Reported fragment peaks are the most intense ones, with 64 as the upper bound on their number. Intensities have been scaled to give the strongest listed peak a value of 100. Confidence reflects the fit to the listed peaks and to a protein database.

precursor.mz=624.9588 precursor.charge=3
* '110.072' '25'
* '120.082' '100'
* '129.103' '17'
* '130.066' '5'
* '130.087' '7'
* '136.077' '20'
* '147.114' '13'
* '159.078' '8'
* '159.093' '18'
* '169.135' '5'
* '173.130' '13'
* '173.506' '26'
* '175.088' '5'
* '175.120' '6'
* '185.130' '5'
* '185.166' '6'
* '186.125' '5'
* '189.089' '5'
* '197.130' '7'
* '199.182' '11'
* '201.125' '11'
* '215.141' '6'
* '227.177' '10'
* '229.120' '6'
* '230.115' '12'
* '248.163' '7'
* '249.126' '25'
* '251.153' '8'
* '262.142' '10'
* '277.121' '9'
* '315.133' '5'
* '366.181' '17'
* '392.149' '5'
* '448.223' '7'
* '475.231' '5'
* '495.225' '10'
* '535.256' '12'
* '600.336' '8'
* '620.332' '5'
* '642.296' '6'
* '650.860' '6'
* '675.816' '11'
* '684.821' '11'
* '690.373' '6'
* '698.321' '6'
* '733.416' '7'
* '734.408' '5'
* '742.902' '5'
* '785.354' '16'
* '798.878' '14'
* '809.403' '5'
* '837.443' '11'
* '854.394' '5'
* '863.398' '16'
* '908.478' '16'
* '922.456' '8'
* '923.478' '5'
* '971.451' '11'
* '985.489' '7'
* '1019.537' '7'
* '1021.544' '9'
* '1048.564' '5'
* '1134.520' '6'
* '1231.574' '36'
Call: FEDIHPYSVSYSWDK 99%
PTMs: none
Elemental formula: C88H117N19O27
Matched intensity: 63%
Cleavages seen: 14 of 14
From protein: Heat shock protein homolog SSE1 (SSE1, P32589)
Annotated peaks:
* '110.072' '25' <immonium H>
* '120.082' '100' <immonium F>
* '129.103' '17' <y1-H2O+>
* '130.066' '5' <n/a>
* '130.087' '7' <y1-NH3+>
* '136.077' '20' <immonium Y>
* '147.114' '13' <y1+>
* '159.078' '8' <n/a>
* '159.093' '18' <immonium W>
* '169.135' '5' <n/a>
* '173.130' '13' <n/a>
* '173.506' '26' <n/a>
* '175.088' '5' <n/a>
* '175.120' '6' <n/a>
* '185.130' '5' <n/a>
* '185.166' '6' <n/a>
* '186.125' '5' <n/a>
* '189.089' '5' <n/a>
* '197.130' '7' <n/a>
* '199.182' '11' <n/a>
* '201.125' '11' <internal-DI-CO>
* '215.141' '6' <n/a>
* '227.177' '10' <n/a>
* '229.120' '6' <internal-DI>
* '230.115' '12' <n/a>
* '248.163' '7' <n/a>
* '249.126' '25' <a2+>
* '251.153' '8' <internal-IH>
* '262.142' '10' <y2+>
* '277.121' '9' <b2+>
* '315.133' '5' <n/a>
* '366.181' '17' <internal-DIH>
* '392.149' '5' <b3+>
* '448.223' '7' <y3+>
* '475.231' '5' <n/a>
* '495.225' '10' <b8++>
* '535.256' '12' <y4+>
* '600.336' '8' <n/a>
* '620.332' '5' <n/a>
* '642.296' '6' <b5+>
* '650.860' '6' <n/a>
* '675.816' '11' <y11-H2O++>
* '684.821' '11' <y11++>
* '690.373' '6' <n/a>
* '698.321' '6' <y5+>
* '733.416' '7' <n/a>
* '734.408' '5' <n/a>
* '742.902' '5' <n/a>
* '785.354' '16' <y6+>
* '798.878' '14' <y13++>
* '809.403' '5' <n/a>
* '837.443' '11' <n/a>
* '854.394' '5' <y14-H2O++>
* '863.398' '16' <y14++>
* '908.478' '16' <n/a>
* '922.456' '8' <n/a>
* '923.478' '5' <n/a>
* '971.451' '11' <y8+>
* '985.489' '7' <n/a>
* '1019.537' '7' <n/a>
* '1021.544' '9' <n/a>
* '1048.564' '5' <n/a>
* '1134.520' '6' <y9+>
* '1231.574' '36' <y10+>

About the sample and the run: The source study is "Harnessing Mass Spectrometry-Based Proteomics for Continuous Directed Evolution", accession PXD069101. The sample originates from Saccharomyces cerevisiae. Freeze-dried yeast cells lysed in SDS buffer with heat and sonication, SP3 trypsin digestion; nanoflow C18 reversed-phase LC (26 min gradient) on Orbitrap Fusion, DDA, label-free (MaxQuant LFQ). Recorded for this sample: method: nano C18 LC, Orbitrap Fusion DDA, label-free. The protease used was trypsin. Ions fragmented via HCD.